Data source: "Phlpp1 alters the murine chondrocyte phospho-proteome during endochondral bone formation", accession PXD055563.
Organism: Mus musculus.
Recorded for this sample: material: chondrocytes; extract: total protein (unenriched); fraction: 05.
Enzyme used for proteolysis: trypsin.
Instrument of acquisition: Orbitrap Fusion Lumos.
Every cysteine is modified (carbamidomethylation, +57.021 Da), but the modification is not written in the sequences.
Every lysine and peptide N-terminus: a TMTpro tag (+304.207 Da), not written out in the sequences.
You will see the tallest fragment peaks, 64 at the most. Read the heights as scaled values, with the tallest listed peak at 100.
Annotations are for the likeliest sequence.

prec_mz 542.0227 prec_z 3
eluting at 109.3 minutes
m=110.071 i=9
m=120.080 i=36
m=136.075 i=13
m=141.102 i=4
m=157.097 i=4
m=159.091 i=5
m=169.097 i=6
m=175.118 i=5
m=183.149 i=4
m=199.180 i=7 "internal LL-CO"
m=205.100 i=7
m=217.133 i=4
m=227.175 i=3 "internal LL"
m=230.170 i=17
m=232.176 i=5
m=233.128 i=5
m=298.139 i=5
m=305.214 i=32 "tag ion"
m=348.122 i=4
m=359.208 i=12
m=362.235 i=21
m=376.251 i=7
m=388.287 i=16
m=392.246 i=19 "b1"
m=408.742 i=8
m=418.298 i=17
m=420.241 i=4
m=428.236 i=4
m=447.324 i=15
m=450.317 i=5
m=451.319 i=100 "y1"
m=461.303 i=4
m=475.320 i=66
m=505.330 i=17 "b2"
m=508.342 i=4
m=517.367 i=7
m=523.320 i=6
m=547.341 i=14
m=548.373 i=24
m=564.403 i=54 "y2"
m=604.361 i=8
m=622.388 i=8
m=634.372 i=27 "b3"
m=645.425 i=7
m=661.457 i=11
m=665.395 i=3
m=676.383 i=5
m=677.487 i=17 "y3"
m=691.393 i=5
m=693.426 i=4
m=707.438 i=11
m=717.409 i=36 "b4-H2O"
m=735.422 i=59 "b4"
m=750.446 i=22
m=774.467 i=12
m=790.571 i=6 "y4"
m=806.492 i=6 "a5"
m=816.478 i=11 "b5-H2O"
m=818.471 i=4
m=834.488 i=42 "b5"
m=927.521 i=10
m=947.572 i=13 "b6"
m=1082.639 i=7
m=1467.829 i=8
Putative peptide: SIETVLLIK (0.99)
Mods: only the fixed ones | Chemical formula: C63[13C]14H136N12[15N]4O20 | Calculated mass: 1623.0468 Da | Precursor mass error: -0.3 ppm | Matched intensity: 48% | Bond coverage: 8 of 8 | Species: Mus musculus | Order taken from the database: none